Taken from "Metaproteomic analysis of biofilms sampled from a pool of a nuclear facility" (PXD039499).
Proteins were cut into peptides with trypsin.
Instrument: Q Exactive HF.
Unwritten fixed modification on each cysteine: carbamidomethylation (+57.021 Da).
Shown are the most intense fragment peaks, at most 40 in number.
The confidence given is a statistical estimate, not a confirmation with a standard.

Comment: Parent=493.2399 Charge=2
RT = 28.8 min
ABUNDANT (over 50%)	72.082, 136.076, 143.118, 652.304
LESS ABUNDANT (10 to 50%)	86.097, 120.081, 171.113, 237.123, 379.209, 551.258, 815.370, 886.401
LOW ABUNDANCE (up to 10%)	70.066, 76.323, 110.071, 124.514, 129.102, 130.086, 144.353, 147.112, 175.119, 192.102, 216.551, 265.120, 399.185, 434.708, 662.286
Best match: VAYTGDFGR
Chance of being right: 0.99
Alternative assignments: n/a
PTMs: none
Error: -1.3 ppm
Intensity explained: 89%
Backbone bonds with an ion: 6 of 8
Fragment annotation:
72.082 imm. V
120.081 imm. F
136.076 imm. Y
143.118 a2
171.113 b2
175.119 y1
237.123 YT-CO internal
265.120 YT internal
379.209 y3
399.185 y7-H2O^2
551.258 y5
652.304 y6
815.370 y7
886.401 y8